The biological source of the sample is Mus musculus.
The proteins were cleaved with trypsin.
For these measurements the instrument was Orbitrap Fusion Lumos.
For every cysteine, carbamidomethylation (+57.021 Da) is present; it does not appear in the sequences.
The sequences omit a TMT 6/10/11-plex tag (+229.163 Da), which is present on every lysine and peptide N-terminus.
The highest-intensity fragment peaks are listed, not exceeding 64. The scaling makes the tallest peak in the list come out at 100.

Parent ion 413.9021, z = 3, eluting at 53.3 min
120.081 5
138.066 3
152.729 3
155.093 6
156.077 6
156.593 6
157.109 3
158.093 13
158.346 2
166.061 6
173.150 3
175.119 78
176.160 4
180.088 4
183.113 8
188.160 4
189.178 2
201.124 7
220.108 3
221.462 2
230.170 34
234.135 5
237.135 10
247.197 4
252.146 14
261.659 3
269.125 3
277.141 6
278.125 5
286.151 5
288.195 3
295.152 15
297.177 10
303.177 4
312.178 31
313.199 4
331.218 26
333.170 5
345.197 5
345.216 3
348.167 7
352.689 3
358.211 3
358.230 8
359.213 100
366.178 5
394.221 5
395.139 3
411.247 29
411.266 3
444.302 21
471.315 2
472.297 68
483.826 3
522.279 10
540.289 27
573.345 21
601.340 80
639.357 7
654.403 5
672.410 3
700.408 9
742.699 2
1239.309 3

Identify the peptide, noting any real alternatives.
ELEVEVHR, 0.99

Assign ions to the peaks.
y2^2 (156.59), y1-H2O (157.11), y1-NH3 (158.09), y1 (175.12), cleaved tag (230.17), int(VH) (237.14), y2-NH3 (295.15), y2 (312.18), a1 (331.22), int(EVH-H2O) (348.17), b1 (359.21), int(EVH) (366.18), y3-NH3 (394.22), y3 (411.25), a2 (444.30), b2 (472.30), y4-H2O (522.28), y4 (540.29), a3 (573.35), b3 (601.34), y5 (639.36), a4 (672.41), b4 (700.41)

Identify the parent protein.
PNMA family member 8B (Pnma8b, G3X9N3), residues 12 to 19.

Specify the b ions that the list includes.
b1, b2, b3 and b4.